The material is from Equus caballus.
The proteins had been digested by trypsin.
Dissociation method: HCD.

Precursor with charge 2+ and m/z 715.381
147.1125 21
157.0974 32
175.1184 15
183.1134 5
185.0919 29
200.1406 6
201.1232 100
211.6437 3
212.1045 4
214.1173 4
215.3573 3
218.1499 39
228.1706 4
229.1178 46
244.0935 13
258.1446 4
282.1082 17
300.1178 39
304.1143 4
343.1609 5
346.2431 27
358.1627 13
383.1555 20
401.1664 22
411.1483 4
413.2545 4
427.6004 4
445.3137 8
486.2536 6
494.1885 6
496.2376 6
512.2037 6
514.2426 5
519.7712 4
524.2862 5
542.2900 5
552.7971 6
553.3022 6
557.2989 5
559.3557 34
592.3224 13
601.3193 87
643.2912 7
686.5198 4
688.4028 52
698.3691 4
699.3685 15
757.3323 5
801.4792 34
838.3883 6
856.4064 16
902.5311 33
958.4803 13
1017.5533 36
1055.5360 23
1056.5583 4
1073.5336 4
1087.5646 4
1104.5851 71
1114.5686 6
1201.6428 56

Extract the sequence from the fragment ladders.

The 2+ precursor ion, m/z 715.381, has neutral mass 1428.747 Da.

Reading the y ions from the C-terminus, with water plus a proton (19.018) as the start:
y1 147.1125: +128.0947 = K
y2 218.1499: +71.0374 = A
y3 346.2431: +128.0932 = K
y4 445.3137: +99.0706 = V
y5 559.3557: +114.0420 = N
y6 688.4028: +129.0471 = E
y7 801.4792: +113.0764 = L/I
y8 902.5311: +101.0519 = T
y9 1017.5533: +115.0222 = D
y10 1104.5851: +87.0318 = S
y11 1201.6428: +97.0577 = P
What remains between the final y ion and the whole peptide (MH+)? 228.11 = a gap that fits D + L/I, or E + V, or M + P (order open)

Putting the steps together: [gap 228.11]PSDTLENVKAK. This is not a full sequence. Leu and Ile weigh the same, so both are written L.

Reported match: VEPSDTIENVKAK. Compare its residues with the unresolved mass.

VE accounts for the 228.11 gap (calc. 228.111).
The whole peptide comes to 1428.746 Da, against 1428.747 measured.

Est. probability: 0.99
Fragment matches: y1 147.1125, internal PS-CO 157.0974, internal PS 185.0919, y2-H2O 200.1406, a2 201.1232, internal NV 214.1173, y2 218.1499, internal VK 228.1706, b2 229.1178, internal EN 244.0935, internal PSD-H2O 282.1082, internal PSD 300.1178, internal SDT 304.1143, internal ENV 343.1609, y3 346.2431, internal PSDT 401.1664, y4 445.3137, y10++ 552.7971, y10++ isotope 553.3022, y5 559.3557, y11-H2O++ 592.3224, y11++ 601.3193, internal PSDTIE 643.2912, y6 688.4028, y7 801.4792, y8 902.5311, y9 1017.5533, y10-NH3 1087.5646, y10 1104.5851, y11 1201.6428